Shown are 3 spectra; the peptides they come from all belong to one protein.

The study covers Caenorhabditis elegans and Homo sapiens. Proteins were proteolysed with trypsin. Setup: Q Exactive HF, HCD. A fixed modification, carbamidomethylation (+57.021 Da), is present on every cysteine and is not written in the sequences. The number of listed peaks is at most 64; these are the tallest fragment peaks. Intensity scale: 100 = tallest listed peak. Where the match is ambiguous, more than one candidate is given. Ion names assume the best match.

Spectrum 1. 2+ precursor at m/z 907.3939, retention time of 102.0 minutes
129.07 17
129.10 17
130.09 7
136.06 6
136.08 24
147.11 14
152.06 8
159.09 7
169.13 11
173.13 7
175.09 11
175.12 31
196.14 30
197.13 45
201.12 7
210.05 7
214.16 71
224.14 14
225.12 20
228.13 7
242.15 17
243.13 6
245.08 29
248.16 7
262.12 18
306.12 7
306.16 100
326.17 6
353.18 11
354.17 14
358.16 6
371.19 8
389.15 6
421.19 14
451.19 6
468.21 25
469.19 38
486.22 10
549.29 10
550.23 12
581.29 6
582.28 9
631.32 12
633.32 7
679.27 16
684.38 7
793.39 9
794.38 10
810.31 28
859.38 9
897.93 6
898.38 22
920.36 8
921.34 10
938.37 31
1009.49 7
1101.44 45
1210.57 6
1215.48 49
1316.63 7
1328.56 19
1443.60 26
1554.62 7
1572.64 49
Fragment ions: 136.08 [Imm-Y], 175.12 [y1], 214.16 [a2], 224.14 [b2-18], 225.12 [b2-17], 228.13 [internal LN], 242.15 [b2], 243.13 [internal IE], 245.08 [internal ED], 306.16 [y2], 353.18 [b3-18], 354.17 [b3-17], 358.16 [internal IED], 371.19 [b3], 421.19 [y3], 468.21 [b4-18], 469.19 [b4-17], 486.22 [b4], 550.23 [y4], 581.29 [b5-18], 582.28 [b5-17], 679.27 [y5], 810.31 [y6], 859.38 [b7-17], 898.38 [parent-18^2], 920.36 [y7-18], 921.34 [y7-17], 938.37 [y7], 1101.44 [y8], 1215.48 [y9], 1328.56 [y10], 1443.60 [y11], 1554.62 [y12-18], 1572.64 [y12]
Peptide call: QIEDLNYQMEEDMR - almost certain

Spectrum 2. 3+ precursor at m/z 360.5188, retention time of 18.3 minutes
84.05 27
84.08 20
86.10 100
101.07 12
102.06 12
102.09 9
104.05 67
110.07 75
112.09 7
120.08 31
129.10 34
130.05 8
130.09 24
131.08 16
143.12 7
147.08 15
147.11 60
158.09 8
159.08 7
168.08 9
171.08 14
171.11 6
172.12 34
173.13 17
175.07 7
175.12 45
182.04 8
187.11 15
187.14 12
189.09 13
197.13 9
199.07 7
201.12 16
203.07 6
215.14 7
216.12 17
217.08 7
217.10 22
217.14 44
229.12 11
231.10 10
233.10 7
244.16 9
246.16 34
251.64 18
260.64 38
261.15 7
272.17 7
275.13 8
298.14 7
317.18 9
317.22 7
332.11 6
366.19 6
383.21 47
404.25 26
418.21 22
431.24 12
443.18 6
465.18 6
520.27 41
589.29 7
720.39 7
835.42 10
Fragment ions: 86.10 [Imm-L/I], 104.05 [Imm-M], 110.07 [Imm-H], 112.09 [Imm-R-17], 158.09 [y1-17], 173.13 [internal SL-28], 175.07 [internal DS-28], 175.12 [y1], 201.12 [internal SL], 203.07 [internal DS], 217.14 [a2], 229.12 [internal ID], 246.16 [y2], 260.64 [y4^2], 275.13 [internal HH], 317.18 [y5^2], 366.19 [y3-17], 383.21 [y3], 418.21 [y7^2], 520.27 [y4], 720.39 [y6], 835.42 [y7]
Peptide call: MIDSLHHAR - almost certain

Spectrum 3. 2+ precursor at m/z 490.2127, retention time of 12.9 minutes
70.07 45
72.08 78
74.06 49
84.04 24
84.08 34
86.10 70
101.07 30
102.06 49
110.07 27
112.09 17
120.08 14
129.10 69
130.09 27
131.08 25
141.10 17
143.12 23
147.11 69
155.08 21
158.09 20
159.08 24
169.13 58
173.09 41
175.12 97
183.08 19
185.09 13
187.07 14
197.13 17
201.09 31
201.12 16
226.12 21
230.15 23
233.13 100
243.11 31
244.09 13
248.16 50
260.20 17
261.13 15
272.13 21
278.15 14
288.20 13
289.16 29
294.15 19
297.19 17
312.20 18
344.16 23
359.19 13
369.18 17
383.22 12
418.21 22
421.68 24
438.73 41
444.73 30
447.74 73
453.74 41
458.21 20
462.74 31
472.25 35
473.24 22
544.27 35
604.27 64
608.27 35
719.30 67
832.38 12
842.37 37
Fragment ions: 84.04 [Imm-E-18], 86.10 [Imm-L/I], 102.06 [Imm-E], 112.09 [Imm-R-17], 158.09 [y1-17], 175.12 [y1], 197.13 [b2-64], 233.13 [a2], 261.13 [b2], 289.16 [y2], 369.18 [b4-64], 418.21 [y3], 458.21 [parent-64^2], 604.27 [y5], 719.30 [y6], 832.38 [y7]
Peptide call: M(+15.99)LDGEENR - almost certain

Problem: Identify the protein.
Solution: Intermediate filament protein ifa-4 (ifa-4, P90900, Caenorhabditis elegans).

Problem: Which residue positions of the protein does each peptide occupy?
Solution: MIDSLHHAR (211-219), QIEDLNYQMEEDMR (355-368), MLDGEENR (415-422).

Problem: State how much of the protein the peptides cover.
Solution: 5% of the protein: 31 of 575 residues.